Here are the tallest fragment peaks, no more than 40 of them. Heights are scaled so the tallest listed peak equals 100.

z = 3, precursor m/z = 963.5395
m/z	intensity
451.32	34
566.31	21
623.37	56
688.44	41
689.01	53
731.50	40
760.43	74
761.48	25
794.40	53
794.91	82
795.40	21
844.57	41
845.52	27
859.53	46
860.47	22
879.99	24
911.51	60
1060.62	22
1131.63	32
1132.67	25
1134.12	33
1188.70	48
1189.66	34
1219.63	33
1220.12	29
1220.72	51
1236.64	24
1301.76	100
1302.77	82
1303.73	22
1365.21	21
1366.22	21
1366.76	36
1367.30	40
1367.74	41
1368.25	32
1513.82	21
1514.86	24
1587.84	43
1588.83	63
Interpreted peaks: 451.32 = y1; 566.31 = y2; 623.37 = y3; 688.44 = y10++; 731.50 = b4; 760.43 = y4; 761.48 = y4 isotope; 794.91 = y12++; 844.57 = b5; 845.52 = b5 isotope; 859.53 = y5; 860.47 = y5 isotope; 1060.62 = b7; 1131.63 = b8; 1132.67 = b8 isotope; 1134.12 = b19++; 1188.70 = b9; 1189.66 = b9 isotope; 1219.63 = y8; 1220.12 = b21++; 1236.64 = y21++; 1301.76 = b10; 1302.77 = b10 isotope; 1513.82 = b12; 1514.86 = b12 isotope; 1587.84 = y12
Leading candidate: (tmtpro)-IAELLSEAGLPDGVFNVVHGDK(tmtpro) [99%]
Modifications: a TMTpro tag on the N-terminus and a TMTpro tag on K22
Chemical formula: C118[13C]14H212N28[15N]4O39
Precursor error: +0.9 ppm
Intensity explained: 66%
Backbone bonds with an ion: 14 of 21
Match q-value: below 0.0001
Protein's organism: Streptomyces formicae
Order taken from the database: A2-L4, S6-E7, P11-D12, G13-V14, F15-V17

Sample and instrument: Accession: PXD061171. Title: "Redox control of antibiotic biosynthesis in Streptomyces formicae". The sample comes from Streptomyces formicae. Sample details: material: whole-cell biomass; medium: SFM agar; time: 5 days growth. Digested with trypsin. Tandem mass spectra were obtained on Orbitrap Eclipse by means of CID fragmentation. Low-resolution MS/MS; allow 0.5 m/z on fragment masses.